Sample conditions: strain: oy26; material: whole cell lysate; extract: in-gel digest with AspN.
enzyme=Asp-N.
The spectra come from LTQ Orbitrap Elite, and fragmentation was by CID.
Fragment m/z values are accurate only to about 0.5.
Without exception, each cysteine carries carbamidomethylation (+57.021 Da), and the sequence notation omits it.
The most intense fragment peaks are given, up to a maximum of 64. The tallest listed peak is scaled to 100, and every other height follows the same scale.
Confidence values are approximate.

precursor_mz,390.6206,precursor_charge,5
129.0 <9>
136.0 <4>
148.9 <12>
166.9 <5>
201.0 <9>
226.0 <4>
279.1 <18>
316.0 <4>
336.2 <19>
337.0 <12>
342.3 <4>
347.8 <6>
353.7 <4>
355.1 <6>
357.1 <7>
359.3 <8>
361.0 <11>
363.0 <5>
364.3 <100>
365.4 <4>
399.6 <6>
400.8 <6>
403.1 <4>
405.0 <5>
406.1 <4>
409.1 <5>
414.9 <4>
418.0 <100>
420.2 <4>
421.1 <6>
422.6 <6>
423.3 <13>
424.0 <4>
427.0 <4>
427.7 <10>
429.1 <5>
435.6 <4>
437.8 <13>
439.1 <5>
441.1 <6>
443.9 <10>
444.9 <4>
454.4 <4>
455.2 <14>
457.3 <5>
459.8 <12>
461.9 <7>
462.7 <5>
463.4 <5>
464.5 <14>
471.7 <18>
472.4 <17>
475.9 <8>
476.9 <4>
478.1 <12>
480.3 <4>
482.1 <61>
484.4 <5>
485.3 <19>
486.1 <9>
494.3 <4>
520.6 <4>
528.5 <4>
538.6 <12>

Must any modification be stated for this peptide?
No, none.

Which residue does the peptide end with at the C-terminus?
Arginine, i.e. R.

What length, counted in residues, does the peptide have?
15 residues in total.

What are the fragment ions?
y6^2 (418.0), y7^2 +K (482.1), y8^2 +L (538.6), b7^2 (437.8), b8-H2O^2 (485.3)

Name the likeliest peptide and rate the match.
DKKEQNMLKYLRQVR
Est. probability: 99%
Runners-up: none

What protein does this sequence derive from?
Prolyl 3,4-dihydroxylase ofd1 (ofd1, Q11120), residues 86 to 100.

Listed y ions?
y6, y7 and y8.

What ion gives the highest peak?
The identity of the m/z 418.0 peak is y6^2: the last 6 residues (YLRQVR), charge 2+.

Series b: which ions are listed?
b7.